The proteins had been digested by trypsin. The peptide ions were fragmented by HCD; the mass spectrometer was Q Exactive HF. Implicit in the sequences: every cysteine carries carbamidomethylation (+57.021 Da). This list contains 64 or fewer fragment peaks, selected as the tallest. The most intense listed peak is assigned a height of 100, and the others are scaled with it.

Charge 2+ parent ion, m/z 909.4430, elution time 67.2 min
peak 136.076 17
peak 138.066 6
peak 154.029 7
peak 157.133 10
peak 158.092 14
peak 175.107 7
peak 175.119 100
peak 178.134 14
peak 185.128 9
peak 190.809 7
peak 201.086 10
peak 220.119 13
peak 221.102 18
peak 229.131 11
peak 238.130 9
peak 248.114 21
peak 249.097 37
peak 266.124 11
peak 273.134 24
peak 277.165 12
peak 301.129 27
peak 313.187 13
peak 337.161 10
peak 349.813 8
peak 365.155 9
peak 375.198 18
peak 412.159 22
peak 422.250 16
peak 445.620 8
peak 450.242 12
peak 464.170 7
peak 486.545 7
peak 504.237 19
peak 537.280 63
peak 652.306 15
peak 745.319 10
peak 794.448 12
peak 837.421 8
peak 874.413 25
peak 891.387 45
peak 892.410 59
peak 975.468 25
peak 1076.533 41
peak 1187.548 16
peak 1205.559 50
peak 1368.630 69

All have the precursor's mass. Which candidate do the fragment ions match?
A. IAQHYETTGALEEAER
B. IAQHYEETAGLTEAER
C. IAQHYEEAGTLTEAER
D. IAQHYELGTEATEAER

A - IAQHYETTGALEEAER. b and y ions with a match: 11 for A, 9 for B, 9 for C and 9 for D.

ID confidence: firm, 99%
Peak identities: 136.076 is imm. Y, 157.133 is a2, 158.092 is y1-NH3, 175.119 is y1, 185.128 is b2, 201.086 is internal EA, 238.130 is internal QH-CO, 266.124 is internal QH, 273.134 is internal HY-CO, 301.129 is internal HY, 313.187 is b3, 337.161 is internal AQH, 375.198 is y3, 422.250 is a4, 450.242 is b4, 504.237 is y4, 874.413 is y8, 975.468 is y9, 1076.533 is y10, 1187.548 is y11-H2O, 1205.559 is y11, 1368.630 is y12